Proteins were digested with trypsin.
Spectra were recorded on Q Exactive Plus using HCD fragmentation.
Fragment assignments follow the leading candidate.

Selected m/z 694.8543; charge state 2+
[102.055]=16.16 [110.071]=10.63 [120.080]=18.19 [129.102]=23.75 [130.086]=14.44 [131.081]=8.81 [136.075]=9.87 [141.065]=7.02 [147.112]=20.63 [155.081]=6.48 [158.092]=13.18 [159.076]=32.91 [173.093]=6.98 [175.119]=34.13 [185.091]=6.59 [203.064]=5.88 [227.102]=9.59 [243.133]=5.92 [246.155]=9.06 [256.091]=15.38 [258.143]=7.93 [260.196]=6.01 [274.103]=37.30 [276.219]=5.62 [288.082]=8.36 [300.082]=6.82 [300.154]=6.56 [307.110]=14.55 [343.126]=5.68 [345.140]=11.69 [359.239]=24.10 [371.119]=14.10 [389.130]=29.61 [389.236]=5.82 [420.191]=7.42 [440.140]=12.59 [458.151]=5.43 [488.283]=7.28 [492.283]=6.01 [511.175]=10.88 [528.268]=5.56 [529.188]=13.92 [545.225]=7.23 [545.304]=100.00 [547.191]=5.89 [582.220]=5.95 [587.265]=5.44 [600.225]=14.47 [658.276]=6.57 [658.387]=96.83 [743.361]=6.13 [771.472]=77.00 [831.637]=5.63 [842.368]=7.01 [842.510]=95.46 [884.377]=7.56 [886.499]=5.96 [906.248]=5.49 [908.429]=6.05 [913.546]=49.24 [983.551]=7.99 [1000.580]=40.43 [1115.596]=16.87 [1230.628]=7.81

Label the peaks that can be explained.
102.055 E immonium; 131.081 a2; 141.065 b2-H2O; 158.092 y1-NH3; 159.076 b2; 175.119 y1; 203.064 internal DS; 243.133 internal EL; 246.155 y2; 256.091 b3-H2O; 274.103 b3; 288.082 internal GDD; 300.154 internal LGE; 345.140 internal DSAA; 359.239 y3; 371.119 b4-H2O; 389.130 b4; 458.151 b5-H2O; 488.283 y4; 492.283 y10-NH3²⁺; 529.188 b6-H2O; 545.304 y5; 600.225 b7-H2O; 658.387 y6; 771.472 y7; 842.510 y8; 913.546 y9; 983.551 y10-NH3; 1000.580 y10; 1115.596 y11; 1230.628 y12

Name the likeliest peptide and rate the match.
TGDDSAALLGELAR
Estimated probability: 0.99

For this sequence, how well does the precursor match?
Theoretical m/z 694.8544; mass error -0.2 ppm.

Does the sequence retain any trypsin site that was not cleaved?
None.

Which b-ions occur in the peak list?
b2, b3 and b4.

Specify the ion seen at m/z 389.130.
At m/z 389.130: b4, corresponding to the first 4 residues (TGDD), charge 1+.